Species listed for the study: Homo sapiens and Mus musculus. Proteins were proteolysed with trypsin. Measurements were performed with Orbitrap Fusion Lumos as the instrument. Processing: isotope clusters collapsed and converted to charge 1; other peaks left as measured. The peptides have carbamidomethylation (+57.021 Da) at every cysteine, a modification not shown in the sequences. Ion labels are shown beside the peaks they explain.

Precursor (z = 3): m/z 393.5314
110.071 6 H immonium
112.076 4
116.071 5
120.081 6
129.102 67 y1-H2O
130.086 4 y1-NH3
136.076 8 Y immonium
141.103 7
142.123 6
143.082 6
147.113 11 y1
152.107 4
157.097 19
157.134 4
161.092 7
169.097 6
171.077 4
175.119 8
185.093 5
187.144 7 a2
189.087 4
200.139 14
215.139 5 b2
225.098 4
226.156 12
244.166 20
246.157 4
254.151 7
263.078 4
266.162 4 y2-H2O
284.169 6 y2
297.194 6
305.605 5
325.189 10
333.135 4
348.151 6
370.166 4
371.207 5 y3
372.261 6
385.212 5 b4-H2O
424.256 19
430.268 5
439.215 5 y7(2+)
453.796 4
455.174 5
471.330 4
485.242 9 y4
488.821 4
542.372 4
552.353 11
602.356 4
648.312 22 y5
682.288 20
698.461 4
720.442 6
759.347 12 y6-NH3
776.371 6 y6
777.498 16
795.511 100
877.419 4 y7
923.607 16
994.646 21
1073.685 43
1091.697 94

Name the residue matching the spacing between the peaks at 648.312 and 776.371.
Observed 128.059, residue mass 128.059, matched to glutamine (Q).

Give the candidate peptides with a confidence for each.
LTSTQYNSHK
Estimated confidence: high

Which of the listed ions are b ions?
b2.

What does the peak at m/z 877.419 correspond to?
The peak at m/z 877.419 is y7: the last 7 residues (TQYNSHK), charge 1+.

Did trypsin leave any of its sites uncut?
The peptide contains none.

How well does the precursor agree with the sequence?
The error is -0.3 ppm, given a calculated m/z of 393.5315.